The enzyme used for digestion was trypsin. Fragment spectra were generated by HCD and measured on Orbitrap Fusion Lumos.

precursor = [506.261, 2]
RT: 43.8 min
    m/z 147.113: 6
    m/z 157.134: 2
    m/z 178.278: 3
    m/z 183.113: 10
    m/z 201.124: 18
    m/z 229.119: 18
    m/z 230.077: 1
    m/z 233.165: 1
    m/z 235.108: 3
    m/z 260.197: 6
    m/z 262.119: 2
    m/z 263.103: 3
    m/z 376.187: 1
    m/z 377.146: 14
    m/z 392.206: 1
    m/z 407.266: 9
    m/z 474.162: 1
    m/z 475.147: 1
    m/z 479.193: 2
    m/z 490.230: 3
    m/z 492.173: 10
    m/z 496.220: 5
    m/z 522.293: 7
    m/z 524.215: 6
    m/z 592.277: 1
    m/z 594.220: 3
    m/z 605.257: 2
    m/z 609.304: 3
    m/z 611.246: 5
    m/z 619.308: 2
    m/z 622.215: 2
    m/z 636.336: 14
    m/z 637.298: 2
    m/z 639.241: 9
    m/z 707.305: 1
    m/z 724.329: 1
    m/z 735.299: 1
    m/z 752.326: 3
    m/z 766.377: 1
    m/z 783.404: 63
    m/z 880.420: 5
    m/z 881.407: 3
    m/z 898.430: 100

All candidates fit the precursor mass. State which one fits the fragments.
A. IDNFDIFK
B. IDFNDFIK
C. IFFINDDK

B (IDFNDFIK).

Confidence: confident
Interpreted peaks:
| m/z | ion |
|---|---|
| 147.113 | y1 |
| 201.124 | a2 |
| 229.119 | b2 |
| 230.077 | int ND |
| 235.108 | int DF-CO |
| 260.197 | y2 |
| 262.119 | int FN |
| 263.103 | int DF |
| 376.187 | b3 |
| 377.146 | int DFN |
| 392.206 | y6 2+ |
| 407.266 | y3 |
| 490.230 | b4 |
| 492.173 | int DFND |
| 522.293 | y4 |
| 524.215 | int FNDF |
| 605.257 | b5 |
| 619.308 | y5-NH3 |
| 636.336 | y5 |
| 724.329 | a6 |
| 735.299 | b6-NH3 |
| 752.326 | b6 |
| 766.377 | y6-NH3 |
| 783.404 | y6 |
| 880.420 | y7-H2O |
| 881.407 | y7-NH3 |
| 898.430 | y7 |